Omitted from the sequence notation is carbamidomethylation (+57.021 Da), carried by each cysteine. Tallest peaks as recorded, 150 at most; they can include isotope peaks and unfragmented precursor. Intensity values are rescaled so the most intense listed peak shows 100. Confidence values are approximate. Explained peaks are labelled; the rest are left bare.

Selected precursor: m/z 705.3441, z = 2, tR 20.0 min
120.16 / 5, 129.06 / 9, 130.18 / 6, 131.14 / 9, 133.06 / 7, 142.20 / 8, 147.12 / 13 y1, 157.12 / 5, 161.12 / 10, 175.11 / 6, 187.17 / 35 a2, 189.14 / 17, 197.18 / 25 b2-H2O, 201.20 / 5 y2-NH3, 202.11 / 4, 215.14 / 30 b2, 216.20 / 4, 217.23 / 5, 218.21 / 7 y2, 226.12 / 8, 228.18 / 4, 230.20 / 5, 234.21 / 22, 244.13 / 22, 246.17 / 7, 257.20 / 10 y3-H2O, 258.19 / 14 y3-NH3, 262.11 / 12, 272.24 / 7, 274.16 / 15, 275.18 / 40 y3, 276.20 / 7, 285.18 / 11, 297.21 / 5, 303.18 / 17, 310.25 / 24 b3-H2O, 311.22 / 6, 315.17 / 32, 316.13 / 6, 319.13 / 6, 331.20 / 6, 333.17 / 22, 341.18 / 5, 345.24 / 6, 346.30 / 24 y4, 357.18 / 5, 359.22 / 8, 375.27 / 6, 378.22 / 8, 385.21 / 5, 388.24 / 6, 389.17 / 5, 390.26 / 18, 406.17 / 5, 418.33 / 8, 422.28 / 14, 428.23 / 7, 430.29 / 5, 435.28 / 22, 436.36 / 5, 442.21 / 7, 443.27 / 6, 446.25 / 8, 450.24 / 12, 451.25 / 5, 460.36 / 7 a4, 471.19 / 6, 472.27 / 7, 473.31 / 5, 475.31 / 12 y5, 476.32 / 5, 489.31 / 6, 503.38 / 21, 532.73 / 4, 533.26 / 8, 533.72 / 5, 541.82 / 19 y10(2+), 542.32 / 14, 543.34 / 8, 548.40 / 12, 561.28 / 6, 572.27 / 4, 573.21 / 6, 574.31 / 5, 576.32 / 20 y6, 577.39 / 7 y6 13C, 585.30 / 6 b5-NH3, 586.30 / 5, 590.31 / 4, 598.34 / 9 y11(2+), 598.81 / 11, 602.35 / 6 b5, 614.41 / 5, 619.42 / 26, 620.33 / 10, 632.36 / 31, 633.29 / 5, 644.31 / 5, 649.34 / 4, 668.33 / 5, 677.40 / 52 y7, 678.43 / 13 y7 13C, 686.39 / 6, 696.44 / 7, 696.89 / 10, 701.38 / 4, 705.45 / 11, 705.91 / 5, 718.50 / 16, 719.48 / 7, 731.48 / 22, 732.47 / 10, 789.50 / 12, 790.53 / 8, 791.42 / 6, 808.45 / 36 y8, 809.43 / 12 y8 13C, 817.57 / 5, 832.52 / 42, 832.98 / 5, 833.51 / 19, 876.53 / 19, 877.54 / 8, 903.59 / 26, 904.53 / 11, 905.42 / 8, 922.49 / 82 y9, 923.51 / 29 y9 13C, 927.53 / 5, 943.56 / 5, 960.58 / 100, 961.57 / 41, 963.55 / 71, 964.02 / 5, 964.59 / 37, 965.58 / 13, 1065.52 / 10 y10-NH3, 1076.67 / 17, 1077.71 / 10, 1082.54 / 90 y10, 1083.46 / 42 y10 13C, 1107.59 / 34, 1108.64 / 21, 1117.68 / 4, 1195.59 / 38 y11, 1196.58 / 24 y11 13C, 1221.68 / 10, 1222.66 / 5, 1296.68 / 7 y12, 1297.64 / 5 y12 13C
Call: LTLCNMTTEAGAK
Confidence: 0.99
Other candidates: none
Modified residues: only the fixed ones; Molecular formula: C57H100N16O21S2; Calculated mass: 1408.6690 Da; Precursor mass error: +3.3 ppm; Share of listed intensity explained: 35%; Backbone bonds with an ion: 12 of 12; Measured neutral mass: 1408.674 Da; Residues the ladder does not order: none

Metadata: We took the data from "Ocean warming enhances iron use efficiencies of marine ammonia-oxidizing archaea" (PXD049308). The sample was obtained from Nitrosopumilus maritimus SCM1. Recorded for this sample: strain: SCM1; material: whole cells; medium: trace metal clean medium with 1 mM ammonia. The protease used was trypsin. Which instrument? Orbitrap Fusion. MS2 resolution: low (0.5 m/z tolerance).